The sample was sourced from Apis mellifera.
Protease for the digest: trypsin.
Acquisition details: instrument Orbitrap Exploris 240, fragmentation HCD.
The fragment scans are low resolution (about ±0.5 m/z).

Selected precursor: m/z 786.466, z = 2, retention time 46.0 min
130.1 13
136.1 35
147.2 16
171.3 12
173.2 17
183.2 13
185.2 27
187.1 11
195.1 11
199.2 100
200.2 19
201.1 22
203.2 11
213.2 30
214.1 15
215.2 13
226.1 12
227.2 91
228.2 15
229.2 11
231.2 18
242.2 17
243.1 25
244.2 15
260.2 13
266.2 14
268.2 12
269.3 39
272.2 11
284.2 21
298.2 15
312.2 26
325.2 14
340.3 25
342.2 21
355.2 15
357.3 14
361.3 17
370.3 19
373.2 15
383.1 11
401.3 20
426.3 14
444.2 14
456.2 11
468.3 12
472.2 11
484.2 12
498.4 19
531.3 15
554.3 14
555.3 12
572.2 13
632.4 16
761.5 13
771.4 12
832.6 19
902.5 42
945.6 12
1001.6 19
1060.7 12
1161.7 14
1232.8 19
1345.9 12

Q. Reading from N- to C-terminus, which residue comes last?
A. That is lysine (K).

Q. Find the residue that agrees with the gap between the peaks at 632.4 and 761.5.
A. It works out to 129.1, which fits glutamate (E) (residue mass 129.0).

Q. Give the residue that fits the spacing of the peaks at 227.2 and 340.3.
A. The separation is 113.1, consistent with leucine or isoleucine (L/I) at residue mass 113.1.

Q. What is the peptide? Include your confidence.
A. IILATDIAETGITIK (confidence 0.99)

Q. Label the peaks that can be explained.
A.
mz,ion
130.1,y1-NH3
147.2,y1
199.2,a2
227.2,b2
242.2,y2-H2O
260.2,y2
312.2,a3
340.3,b3
361.3,y3
531.3,y5
632.4,y6
761.5,y7
832.6,y8
945.6,y9
1060.7,y10
1161.7,y11
1232.8,y12
1345.9,y13

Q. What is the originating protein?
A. ATP-dependent RNA helicase DHX30 (LOC726077, A0A7M7MP63), residues 471 to 485.